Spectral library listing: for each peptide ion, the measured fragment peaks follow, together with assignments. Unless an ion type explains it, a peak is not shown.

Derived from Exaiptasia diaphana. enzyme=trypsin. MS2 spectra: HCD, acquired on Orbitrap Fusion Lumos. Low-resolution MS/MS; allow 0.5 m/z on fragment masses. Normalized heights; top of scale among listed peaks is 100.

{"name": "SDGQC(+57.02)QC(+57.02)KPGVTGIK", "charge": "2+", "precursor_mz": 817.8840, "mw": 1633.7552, "Mz": [129.2, 147.2, 175.1, 203.1, 260.1, 317.2, 388.2, 418.3, 548.1, 574.5, 624.4, 653.5, 671.5, 672.4, 717.2, 774.5, 799.6, 808.8, 959.6, 960.6, 1070.6, 1087.6, 1247.7], "h": [39, 24, 22, 14, 14, 20, 19, 29, 17, 12, 15, 18, 100, 28, 33, 15, 53, 23, 29, 15, 11, 15, 14], "annotation": ["y1-18", "y1", "a2", "b2", "b3", "y3", "b4", "y4", "b5", "y6", "y11^2", "y7-18", "y7", "y7+i", "y13^2", "y14^2", "y8", "prec-18^2", "y9", "y9+i", "y10-17", "y10", "y11"]}
Certainty: high

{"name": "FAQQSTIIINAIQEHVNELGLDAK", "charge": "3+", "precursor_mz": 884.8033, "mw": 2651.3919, "Mz": [120.2, 129.2, 147.1, 191.2, 218.2, 347.2, 503.3, 769.1, 859.6, 882.7, 939.3, 958.6, 995.9, 1046.4, 1089.9, 1095.6], "h": [100, 57, 35, 43, 44, 44, 39, 49, 44, 95, 78, 57, 37, 33, 42, 39], "annotation": ["immonium F", "y1-18", "y1", "a2", "y2", "b3", "y5", "y14^2", "y8", "y16^2", "y17^2", "y9", "y18^2", "y19^2", "y20^2", "y10"]}
Certainty: high